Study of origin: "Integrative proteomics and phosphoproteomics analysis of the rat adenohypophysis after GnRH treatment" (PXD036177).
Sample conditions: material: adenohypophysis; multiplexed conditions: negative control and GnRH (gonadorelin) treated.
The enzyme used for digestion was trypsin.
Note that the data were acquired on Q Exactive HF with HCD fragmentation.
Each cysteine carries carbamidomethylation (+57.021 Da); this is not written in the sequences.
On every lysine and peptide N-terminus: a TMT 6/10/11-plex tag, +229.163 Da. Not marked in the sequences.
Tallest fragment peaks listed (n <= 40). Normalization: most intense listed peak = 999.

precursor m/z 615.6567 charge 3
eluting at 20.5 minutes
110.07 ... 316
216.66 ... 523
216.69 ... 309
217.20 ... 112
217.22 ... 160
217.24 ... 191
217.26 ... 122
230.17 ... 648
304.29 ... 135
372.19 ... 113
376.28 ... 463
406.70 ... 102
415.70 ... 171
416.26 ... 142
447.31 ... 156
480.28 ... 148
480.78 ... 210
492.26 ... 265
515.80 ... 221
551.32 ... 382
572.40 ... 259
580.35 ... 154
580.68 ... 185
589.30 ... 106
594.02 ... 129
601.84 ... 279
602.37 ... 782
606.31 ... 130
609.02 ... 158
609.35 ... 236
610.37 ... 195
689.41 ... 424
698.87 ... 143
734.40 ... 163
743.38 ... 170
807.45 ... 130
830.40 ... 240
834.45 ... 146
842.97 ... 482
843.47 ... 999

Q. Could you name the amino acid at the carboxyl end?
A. Residue: lysine (K).

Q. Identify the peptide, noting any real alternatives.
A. FN(deam)GGHSPTQSPEK
How sure: 98%

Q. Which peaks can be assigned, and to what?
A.
m/z 602.37: y3
m/z 230.17: whole tag
m/z 376.28: y1
m/z 689.41: y4
m/z 110.07: H immonium
m/z 492.26: b2
m/z 830.40: b6
m/z 415.70: b6++
m/z 743.38: b5
m/z 606.31: b4
m/z 372.19: b5++
m/z 406.70: b6-H2O++

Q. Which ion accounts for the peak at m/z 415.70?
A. The signal at m/z 415.70 corresponds to b6++, namely the first 6 residues (FNGGHS), charge 2+.